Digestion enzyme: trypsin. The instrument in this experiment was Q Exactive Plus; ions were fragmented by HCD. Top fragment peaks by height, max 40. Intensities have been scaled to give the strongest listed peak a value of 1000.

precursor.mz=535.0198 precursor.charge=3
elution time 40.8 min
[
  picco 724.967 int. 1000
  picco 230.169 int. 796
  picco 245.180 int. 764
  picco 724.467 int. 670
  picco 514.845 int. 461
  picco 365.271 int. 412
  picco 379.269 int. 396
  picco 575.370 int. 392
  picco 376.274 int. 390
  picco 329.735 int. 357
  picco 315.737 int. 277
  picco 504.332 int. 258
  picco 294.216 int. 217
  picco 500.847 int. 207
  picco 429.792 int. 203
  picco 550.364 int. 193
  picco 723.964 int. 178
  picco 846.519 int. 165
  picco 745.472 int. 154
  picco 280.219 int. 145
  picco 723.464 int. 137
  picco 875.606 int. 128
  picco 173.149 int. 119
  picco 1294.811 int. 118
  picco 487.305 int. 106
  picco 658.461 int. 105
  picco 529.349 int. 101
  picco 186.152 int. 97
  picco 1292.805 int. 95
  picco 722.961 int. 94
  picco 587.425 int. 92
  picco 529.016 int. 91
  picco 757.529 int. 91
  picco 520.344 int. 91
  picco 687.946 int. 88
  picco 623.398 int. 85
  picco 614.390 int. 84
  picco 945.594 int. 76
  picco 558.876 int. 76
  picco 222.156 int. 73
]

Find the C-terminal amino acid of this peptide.
The residue is lysine (K).

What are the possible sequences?
(tmt)-K(tmt)AVTK(ac)AQK(tmt)
Probability: 90%
Could also be: none close

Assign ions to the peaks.
intact tag at 230.169, b1++ at 294.216, b2++ at 329.735, y1 at 376.274, b3++ at 379.269, b4++ at 429.792, y2-NH3 at 487.305, y2 at 504.332, b5++ at 514.845, prec-H2O+++ at 529.016, prec-NH3+++ at 529.349, b6++ at 550.364, y3 at 575.370, b1 at 587.425, b7++ at 614.390, b2 at 658.461, y4 at 745.472, b3 at 757.529, y5 at 846.519, y6 at 945.594

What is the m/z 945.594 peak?
It is y6 at m/z 945.594: the last 6 residues (VTKAQK), charge 1+.

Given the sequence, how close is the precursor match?
From the calculated m/z, 535.0218, an error of -3.8 ppm follows.

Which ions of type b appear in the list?
b1, b2, b3, b4, b5, b6 and b7.